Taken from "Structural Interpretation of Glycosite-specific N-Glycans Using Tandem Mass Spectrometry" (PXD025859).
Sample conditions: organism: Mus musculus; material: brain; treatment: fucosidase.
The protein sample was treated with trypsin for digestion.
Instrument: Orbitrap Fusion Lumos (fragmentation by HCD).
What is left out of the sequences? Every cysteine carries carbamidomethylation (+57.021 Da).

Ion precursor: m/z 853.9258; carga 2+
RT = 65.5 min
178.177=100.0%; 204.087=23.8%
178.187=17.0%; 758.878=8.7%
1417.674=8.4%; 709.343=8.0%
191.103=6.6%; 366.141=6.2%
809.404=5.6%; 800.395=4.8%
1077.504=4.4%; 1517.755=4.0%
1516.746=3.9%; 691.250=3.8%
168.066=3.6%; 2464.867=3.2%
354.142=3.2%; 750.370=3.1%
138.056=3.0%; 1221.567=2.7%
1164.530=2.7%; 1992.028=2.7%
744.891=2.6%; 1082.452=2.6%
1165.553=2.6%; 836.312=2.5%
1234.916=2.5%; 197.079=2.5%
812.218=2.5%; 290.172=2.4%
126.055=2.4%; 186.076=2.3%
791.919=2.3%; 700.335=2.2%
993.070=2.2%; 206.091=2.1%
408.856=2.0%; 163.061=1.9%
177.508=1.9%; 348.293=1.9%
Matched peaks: 191.103 = y2 +TA, 290.172 = y3 +V, 1077.504 = b10, 1164.530 = b11 +S, 1221.567 = b12 +G, 1417.674 = b14 +PV, 709.343 = b14(2+), 1516.746 = b15 +V, 758.878 = b15(2+), 809.404 = b16(2+) +T, 700.335 = b14-18(2+), 800.395 = b16-18(2+), 1517.755 = b15 13C
Peptide: ESTFGYVHGVSGPVVTA (confidence 90%)
Formula: C77H115N19O25
Calculated mass: 1705.8312 Da
Precursor mass error: +3.5 ppm
Share of listed intensity explained: 24%
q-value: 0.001
Measured neutral mass: 1705.837 Da
Specificity: one end was not made by the enzyme